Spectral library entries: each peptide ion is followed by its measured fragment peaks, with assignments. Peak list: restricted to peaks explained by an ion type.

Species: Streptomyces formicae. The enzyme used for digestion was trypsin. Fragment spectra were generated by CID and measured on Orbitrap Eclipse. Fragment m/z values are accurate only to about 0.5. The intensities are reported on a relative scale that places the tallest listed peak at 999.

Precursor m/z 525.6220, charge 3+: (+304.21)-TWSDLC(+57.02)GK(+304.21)
mass=334.67, RelativeIntensity=671, assignment=y3++
mass=391.31, RelativeIntensity=168, assignment=y4++
mass=397.70, RelativeIntensity=64, assignment=b4++
mass=440.22, RelativeIntensity=100, assignment=y5-NH3++ or y5-H2O++
mass=451.37, RelativeIntensity=305, assignment=y1
mass=452.37, RelativeIntensity=71, assignment=y1 13C
mass=454.23, RelativeIntensity=785, assignment=b5++
mass=508.33, RelativeIntensity=999, assignment=y2
mass=509.29, RelativeIntensity=155, assignment=y2 13C
mass=519.67, RelativeIntensity=87, assignment=p-H2O+++
mass=534.24, RelativeIntensity=94, assignment=b6++
mass=563.24, RelativeIntensity=163, assignment=b7++
mass=592.30, RelativeIntensity=51, assignment=b2
mass=668.38, RelativeIntensity=305, assignment=y3
mass=669.35, RelativeIntensity=88, assignment=y3 13C
mass=679.35, RelativeIntensity=44, assignment=b3
mass=781.46, RelativeIntensity=73, assignment=y4
mass=794.41, RelativeIntensity=335, assignment=b4
mass=795.40, RelativeIntensity=80, assignment=b4 13C
mass=907.49, RelativeIntensity=387, assignment=b5
mass=908.51, RelativeIntensity=122, assignment=b5 13C
Match probability: 0.99

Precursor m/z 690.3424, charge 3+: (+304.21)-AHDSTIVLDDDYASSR
mass=349.10, RelativeIntensity=86, assignment=y3
mass=408.66, RelativeIntensity=249, assignment=b5++
mass=420.21, RelativeIntensity=130, assignment=y4
mass=465.71, RelativeIntensity=447, assignment=b6++
mass=514.72, RelativeIntensity=999, assignment=b7++
mass=570.77, RelativeIntensity=77, assignment=y10++
mass=571.76, RelativeIntensity=395, assignment=b8++
mass=583.33, RelativeIntensity=64, assignment=y5
mass=628.76, RelativeIntensity=217, assignment=b9++
mass=744.15, RelativeIntensity=159, assignment=b11++
mass=813.34, RelativeIntensity=145, assignment=y7
mass=825.52, RelativeIntensity=80, assignment=b12++
mass=861.01, RelativeIntensity=149, assignment=b13++
mass=928.25, RelativeIntensity=822, assignment=y8
mass=929.62, RelativeIntensity=284, assignment=b6
mass=948.31, RelativeIntensity=140, assignment=b15++
mass=1041.46, RelativeIntensity=588, assignment=y9
mass=1140.57, RelativeIntensity=572, assignment=y10
mass=1253.63, RelativeIntensity=124, assignment=y11
mass=1254.77, RelativeIntensity=85, assignment=y11 13C
Match probability: 0.99

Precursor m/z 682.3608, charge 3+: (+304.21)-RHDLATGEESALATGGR
mass=299.66, RelativeIntensity=73, assignment=b2++
mass=348.26, RelativeIntensity=74, assignment=b3-H2O++
mass=357.21, RelativeIntensity=999, assignment=b3++
mass=390.11, RelativeIntensity=112, assignment=y4
mass=413.75, RelativeIntensity=132, assignment=b4++
mass=449.25, RelativeIntensity=243, assignment=b5++
mass=461.29, RelativeIntensity=552, assignment=b1 or y5
mass=528.31, RelativeIntensity=112, assignment=b7++
mass=574.28, RelativeIntensity=335, assignment=y6
mass=575.27, RelativeIntensity=100, assignment=y6 13C
mass=592.84, RelativeIntensity=475, assignment=b8++
mass=645.38, RelativeIntensity=265, assignment=y7
mass=657.31, RelativeIntensity=611, assignment=b9++
mass=676.37, RelativeIntensity=436, assignment=p-H2O+++
mass=691.87, RelativeIntensity=93, assignment=b10-H2O++
mass=700.84, RelativeIntensity=202, assignment=b10++
mass=732.41, RelativeIntensity=881, assignment=y8
mass=733.42, RelativeIntensity=140, assignment=y8 13C
mass=736.36, RelativeIntensity=547, assignment=b11++
mass=792.83, RelativeIntensity=275, assignment=y16++ or b12++
mass=828.39, RelativeIntensity=299, assignment=b13++
mass=861.39, RelativeIntensity=328, assignment=y9
mass=862.31, RelativeIntensity=173, assignment=y9 13C
mass=869.90, RelativeIntensity=91, assignment=b14-H2O++
mass=878.90, RelativeIntensity=90, assignment=b14++
mass=897.44, RelativeIntensity=79, assignment=b5
mass=898.48, RelativeIntensity=79, assignment=b15-H2O++
mass=935.95, RelativeIntensity=302, assignment=b16++
mass=990.41, RelativeIntensity=132, assignment=y10
mass=1047.54, RelativeIntensity=321, assignment=y11
mass=1048.52, RelativeIntensity=99, assignment=y11 13C
mass=1148.54, RelativeIntensity=218, assignment=y12
mass=1219.60, RelativeIntensity=149, assignment=y13
mass=1332.66, RelativeIntensity=561, assignment=y14
mass=1333.69, RelativeIntensity=338, assignment=y14 13C
mass=1447.89, RelativeIntensity=81, assignment=y15
Match probability: 0.99